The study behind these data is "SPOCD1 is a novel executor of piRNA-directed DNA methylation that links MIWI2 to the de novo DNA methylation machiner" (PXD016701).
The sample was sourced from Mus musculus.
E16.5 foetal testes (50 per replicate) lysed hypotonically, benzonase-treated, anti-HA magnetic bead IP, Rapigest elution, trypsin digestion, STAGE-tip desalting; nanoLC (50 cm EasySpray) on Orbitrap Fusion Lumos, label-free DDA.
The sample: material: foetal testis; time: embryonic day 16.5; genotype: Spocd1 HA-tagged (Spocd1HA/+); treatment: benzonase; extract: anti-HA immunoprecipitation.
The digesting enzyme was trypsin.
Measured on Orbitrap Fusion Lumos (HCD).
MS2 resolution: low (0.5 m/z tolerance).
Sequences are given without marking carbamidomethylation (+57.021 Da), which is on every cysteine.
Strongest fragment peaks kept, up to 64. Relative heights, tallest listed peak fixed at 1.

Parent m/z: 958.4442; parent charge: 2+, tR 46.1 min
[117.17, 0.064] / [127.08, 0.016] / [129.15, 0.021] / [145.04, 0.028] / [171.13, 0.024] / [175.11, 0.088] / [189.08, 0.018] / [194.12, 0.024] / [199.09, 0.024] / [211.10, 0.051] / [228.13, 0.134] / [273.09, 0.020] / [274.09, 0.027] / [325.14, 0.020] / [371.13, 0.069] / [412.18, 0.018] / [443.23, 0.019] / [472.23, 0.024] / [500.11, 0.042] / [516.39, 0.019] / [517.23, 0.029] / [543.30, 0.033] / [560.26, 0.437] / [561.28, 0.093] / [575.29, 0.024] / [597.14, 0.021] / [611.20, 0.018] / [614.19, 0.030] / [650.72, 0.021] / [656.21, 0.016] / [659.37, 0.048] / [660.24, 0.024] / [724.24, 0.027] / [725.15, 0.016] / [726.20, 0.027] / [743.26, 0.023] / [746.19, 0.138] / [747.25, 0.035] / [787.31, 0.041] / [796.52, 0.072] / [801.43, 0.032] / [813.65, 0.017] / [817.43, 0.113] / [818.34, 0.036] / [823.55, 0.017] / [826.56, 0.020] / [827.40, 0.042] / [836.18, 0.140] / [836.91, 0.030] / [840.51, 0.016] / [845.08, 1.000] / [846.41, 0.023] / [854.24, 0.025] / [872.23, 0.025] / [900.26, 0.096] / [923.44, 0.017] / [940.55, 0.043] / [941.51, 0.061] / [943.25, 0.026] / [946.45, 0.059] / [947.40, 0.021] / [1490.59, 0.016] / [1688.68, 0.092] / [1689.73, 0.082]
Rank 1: VQPTGDENEEASVPCKR
Probability: 99%
PTMs: only the fixed ones; Molecular formula: C77H126N24O31S; Monoisotopic mass: 1914.8742 Da; Precursor mass error: -0.2 ppm; Bond coverage: 8 of 16; Taxon: Mus musculus
Fragment ions: {"y15 2+": 845.08, "y4": 560.26, "y15-H2O 2+": 836.18, "y6 or y13 2+": 746.19, "b2": 228.13, "y7": 817.43, "y16-H2O 2+ or y16-NH3 2+": 900.26, "y4 isotope": 561.28, "y15": 1688.68, "y1": 175.11, "y15 isotope": 1689.73, "y14 2+": 796.52, "y8": 946.45, "b2-NH3": 211.10, "y5": 659.37, "y14-H2O 2+": 787.31, "y7 isotope": 818.34, "y4-NH3": 543.30, "y5 isotope": 660.24, "y8 isotope": 947.40, "b3": 325.14, "y13": 1490.59}